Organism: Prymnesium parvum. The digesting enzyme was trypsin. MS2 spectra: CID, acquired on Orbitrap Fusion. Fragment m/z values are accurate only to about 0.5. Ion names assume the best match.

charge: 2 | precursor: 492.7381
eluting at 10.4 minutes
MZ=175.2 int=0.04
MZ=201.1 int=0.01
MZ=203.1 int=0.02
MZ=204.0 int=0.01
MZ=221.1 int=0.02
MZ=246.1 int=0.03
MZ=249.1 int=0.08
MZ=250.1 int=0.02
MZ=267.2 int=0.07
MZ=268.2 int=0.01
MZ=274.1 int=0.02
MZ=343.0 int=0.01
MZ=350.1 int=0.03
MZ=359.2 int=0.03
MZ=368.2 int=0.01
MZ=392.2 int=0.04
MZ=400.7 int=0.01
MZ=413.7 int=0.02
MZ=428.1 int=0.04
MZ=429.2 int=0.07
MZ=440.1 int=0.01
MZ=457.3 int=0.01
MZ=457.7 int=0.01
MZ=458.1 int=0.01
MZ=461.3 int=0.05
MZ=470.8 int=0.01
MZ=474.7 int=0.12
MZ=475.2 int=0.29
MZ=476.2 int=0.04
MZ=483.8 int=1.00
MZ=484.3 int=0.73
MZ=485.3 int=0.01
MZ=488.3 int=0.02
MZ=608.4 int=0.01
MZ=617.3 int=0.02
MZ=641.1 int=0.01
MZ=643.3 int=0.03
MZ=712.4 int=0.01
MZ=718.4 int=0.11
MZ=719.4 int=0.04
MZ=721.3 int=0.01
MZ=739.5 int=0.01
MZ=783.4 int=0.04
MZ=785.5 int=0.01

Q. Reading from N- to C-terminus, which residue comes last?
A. Arginine, R.

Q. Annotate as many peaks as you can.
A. 175.2 y1; 246.1 y2; 359.2 y3; 488.3 y4; 617.3 y5; 718.4 y6; 267.2 b2; 249.1 b2-H2O; 350.1 b3-H2O; 483.8 p-H2O++; 719.4 y6 isotope

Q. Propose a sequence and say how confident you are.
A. EHTEELAR
Reliability: 99%

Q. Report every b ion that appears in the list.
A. b2.

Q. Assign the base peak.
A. m/z 483.8 is labelled p-H2O++, which refers to the whole peptide after loss of water.

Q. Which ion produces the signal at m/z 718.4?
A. At m/z 718.4: y6, corresponding to the last 6 residues (TEELAR), charge 1+.